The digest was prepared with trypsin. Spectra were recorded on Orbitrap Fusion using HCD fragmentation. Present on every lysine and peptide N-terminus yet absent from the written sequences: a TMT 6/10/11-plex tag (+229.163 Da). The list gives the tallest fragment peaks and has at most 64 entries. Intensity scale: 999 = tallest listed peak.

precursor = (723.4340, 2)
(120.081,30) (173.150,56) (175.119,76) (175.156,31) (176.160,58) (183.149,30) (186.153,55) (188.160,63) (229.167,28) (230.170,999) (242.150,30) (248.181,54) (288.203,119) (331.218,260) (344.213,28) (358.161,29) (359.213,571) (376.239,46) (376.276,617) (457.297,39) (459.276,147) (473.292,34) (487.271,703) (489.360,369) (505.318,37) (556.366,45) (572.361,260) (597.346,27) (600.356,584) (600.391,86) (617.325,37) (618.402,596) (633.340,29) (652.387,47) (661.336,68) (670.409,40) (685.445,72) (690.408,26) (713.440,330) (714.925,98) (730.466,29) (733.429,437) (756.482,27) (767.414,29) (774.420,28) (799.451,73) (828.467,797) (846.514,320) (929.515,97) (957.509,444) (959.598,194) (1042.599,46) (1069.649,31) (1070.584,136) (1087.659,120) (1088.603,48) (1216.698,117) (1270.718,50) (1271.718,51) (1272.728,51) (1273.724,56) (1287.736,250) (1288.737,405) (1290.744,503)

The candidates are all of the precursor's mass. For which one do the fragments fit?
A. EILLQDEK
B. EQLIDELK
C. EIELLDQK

B = EQLIDELK.

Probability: 99%
Assignments: 230.170: intact tag; 242.150: int QL; 331.218: a1; 358.161: int IDE; 359.213: b1; 376.276: y1; 459.276: a2; 487.271: b2; 489.360: y2; 572.361: a3; 600.356: b3; 600.391: y3-18; 618.402: y3; 685.445: a4; 713.440: b4; 714.925: precursor-17^2; 733.429: y4; 828.467: b5; 846.514: y5; 929.515: a6; 957.509: b6; 959.598: y6; 1042.599: a7; 1069.649: y7-18; 1070.584: b7; 1087.659: y7
Probable co-eluting peptide: NIVNEVNTM[+15.9949]EEFEK, charge 3, m/z 724.04; its peaks: 457.297: b2; 505.318: y2; 556.366: b3; 652.387: y3; 670.409: b4; 799.451: b5